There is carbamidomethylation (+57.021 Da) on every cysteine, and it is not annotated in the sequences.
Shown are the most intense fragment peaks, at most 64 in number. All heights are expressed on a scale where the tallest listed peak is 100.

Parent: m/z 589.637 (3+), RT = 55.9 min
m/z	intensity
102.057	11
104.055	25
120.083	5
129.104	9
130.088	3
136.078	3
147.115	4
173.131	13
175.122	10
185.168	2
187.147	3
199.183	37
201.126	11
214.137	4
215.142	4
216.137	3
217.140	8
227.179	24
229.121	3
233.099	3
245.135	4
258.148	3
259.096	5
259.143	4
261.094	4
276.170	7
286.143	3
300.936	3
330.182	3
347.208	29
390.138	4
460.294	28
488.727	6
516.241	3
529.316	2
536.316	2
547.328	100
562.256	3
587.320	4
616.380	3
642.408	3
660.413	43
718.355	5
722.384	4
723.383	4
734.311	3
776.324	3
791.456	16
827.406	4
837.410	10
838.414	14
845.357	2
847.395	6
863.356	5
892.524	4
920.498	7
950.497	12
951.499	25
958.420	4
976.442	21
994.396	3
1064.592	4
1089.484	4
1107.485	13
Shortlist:
  ISKEEMEEMLSLATR	very high
Modified residues: none
Formula: C73H127N19O27S2
Monoisotopic mass: 1765.8590 Da
Explained intensity: 65%
Bond coverage: 11 of 14
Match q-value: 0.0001
Protein: Nitroreductase family protein (ydgI, A0A1D2KAH3)
Protein's organism: Brochothrix thermosphacta
Neutral mass: 1765.889 Da
Residues the ladder does not order: K3-M6
Peak identities:
102.057	11	imm E
104.055	25	imm M
120.083	5	?
129.104	9	?
130.088	3	?
136.078	3	?
147.115	4	?
173.131	13	a2
175.122	10	y1
185.168	2	?
187.147	3	?
199.183	37	?
201.126	11	b2
214.137	4	?
215.142	4	?
216.137	3	int SK
217.140	8	int ML-28
227.179	24	?
229.121	3	?
233.099	3	int EM-28
245.135	4	int ML
258.148	3	int KE
259.096	5	int EE
259.143	4	y2-17
261.094	4	int EM
276.170	7	y2
286.143	3	?
300.936	3	?
330.182	3	y3-17
347.208	29	y3
390.138	4	int EEM
460.294	28	y4
488.727	6	b8^2
516.241	3	?
529.316	2	y5-18
536.316	2	?
547.328	100	y5
562.256	3	?
587.320	4	?
616.380	3	?
642.408	3	y6-18
660.413	43	y6
718.355	5	b6
722.384	4	?
723.383	4	?
734.311	3	?
776.324	3	?
791.456	16	y7
827.406	4	y14^2
837.410	10	?
838.414	14	?
845.357	2	?
847.395	6	b7
863.356	5	?
892.524	4	?
920.498	7	y8
950.497	12	?
951.499	25	?
958.420	4	?
976.442	21	b8
994.396	3	?
1064.592	4	?
1089.484	4	b9-18
1107.485	13	b9
Further peaks fit a co-eluting peptide: LLIDADFIEK/2 at m/z 588.84, with y1 (147.115); b2 (227.179); y4 (536.316); y6 (722.384); y7 (837.410); y8 (950.497)

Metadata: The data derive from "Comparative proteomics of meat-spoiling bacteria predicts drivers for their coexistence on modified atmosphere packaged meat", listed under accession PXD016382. Recorded for this sample: material: bacterial cells; medium: meat simulation medium; time: exponential growth phase. Enzymatic digestion was performed using trypsin. MS/MS on Q Exactive HF-X, fragmentation by HCD.